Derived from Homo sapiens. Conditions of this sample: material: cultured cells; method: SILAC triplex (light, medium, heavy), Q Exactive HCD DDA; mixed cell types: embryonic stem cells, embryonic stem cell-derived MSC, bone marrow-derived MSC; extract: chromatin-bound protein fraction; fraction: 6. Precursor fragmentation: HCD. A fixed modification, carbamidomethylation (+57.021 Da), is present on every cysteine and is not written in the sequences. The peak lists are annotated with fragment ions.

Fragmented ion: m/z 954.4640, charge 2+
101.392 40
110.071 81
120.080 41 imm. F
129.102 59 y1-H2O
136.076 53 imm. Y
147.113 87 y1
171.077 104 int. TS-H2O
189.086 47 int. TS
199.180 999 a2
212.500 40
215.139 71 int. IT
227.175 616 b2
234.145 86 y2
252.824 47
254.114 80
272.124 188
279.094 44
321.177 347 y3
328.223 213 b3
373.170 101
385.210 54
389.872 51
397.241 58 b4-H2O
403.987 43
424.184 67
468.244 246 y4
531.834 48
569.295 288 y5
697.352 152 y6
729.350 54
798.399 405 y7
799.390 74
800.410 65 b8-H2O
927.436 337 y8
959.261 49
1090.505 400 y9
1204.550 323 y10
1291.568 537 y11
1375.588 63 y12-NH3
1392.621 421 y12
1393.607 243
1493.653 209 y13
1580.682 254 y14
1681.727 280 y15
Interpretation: IITSTTSNYETQTFSSK
Assignment confidence: high, 99%
Chemical formula: C82H130N20O32
Error: -1.3 ppm
Measured neutral mass: 1906.913 Da
Order taken from the database: none